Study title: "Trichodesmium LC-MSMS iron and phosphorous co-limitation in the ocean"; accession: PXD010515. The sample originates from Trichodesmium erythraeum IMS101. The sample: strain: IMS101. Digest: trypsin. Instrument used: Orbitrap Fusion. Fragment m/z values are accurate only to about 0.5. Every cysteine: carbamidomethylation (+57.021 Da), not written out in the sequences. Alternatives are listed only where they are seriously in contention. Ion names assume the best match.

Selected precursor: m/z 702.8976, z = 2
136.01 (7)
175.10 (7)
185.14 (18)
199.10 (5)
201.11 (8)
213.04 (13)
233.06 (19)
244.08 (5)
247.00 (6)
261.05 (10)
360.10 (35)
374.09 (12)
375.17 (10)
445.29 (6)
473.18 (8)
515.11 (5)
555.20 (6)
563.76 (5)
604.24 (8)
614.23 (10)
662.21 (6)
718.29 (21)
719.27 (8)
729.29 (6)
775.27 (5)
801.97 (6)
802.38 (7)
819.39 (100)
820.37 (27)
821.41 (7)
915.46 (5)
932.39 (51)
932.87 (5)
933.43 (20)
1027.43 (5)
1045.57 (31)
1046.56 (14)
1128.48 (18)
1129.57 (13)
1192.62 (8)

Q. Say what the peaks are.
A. 175.10 -> y1; 375.17 -> y3; 604.24 -> y5; 718.29 -> y6; 819.39 -> y7; 932.39 -> y8; 1045.57 -> y9; 1192.62 -> y10; 213.04 -> b2; 360.10 -> b3; 473.18 -> b4; 802.38 -> y7-NH3; 915.46 -> y8-NH3; 1027.43 -> y9-H2O; 185.14 -> a2; 445.29 -> a4; 719.27 -> y6 iso1; 820.37 -> y7 iso1; 1046.56 -> y9 iso1

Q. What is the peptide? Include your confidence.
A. LVM[+15.9949]LLTNTQSIR
Match probability: 0.99

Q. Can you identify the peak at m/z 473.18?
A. m/z: 473.18 | Ion: b4 | Description: the first 4 residues (LVML), charge 1+

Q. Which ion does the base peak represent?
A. m/z 819.39 is labelled y7, which refers to the last 7 residues (TNTQSIR), charge 1+.

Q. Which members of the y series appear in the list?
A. y1, y3, y5, y6, y7, y8, y9 and y10.

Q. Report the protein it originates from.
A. Lysine--tRNA ligase (lysS, Q112I8), residues 497 to 508.